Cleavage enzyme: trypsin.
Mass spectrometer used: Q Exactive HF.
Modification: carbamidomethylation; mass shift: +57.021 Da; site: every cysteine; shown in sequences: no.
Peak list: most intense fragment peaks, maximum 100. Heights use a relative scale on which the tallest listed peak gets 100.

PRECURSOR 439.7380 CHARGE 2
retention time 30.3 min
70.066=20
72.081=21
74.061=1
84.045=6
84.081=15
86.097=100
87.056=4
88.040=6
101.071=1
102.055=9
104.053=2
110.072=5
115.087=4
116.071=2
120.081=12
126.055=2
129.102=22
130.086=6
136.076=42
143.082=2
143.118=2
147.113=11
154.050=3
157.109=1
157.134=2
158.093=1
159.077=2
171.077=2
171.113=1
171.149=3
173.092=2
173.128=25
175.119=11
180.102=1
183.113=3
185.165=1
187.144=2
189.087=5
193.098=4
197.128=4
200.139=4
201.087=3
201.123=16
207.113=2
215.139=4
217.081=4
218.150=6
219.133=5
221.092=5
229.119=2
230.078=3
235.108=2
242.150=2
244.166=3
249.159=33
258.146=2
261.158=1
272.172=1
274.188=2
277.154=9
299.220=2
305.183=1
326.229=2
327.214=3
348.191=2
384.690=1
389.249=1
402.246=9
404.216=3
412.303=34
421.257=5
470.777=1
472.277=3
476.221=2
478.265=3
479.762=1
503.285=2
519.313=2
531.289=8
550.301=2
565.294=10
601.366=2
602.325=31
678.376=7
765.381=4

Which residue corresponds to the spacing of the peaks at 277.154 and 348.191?
It works out to 71.037, which fits alanine (A) (residue mass 71.037).

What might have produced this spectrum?
  LYAEGGLR (prob. 0.90)

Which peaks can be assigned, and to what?
86.097 imm. L/I | 136.076 imm. Y | 249.159 a2 | 602.325 y6 | 175.119 y1 | 277.154 b2 | 402.246 y4 | 102.055 imm. E | 531.289 y5 | 84.045 imm. E-18 | 765.381 y7 | 327.214 y3-18 | 201.087 internal AE | 173.092 internal AE-28 | 235.108 internal YA | 207.113 internal YA-28 | 143.118 internal GL-28 | 348.191 b3 | 171.113 internal GL | 158.093 y1-17 | 157.109 y1-18

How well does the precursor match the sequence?
The computed m/z is 439.7402; the error is therefore -4.9 ppm.

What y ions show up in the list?
y1, y4, y5, y6 and y7.

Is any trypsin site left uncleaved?
No site was missed.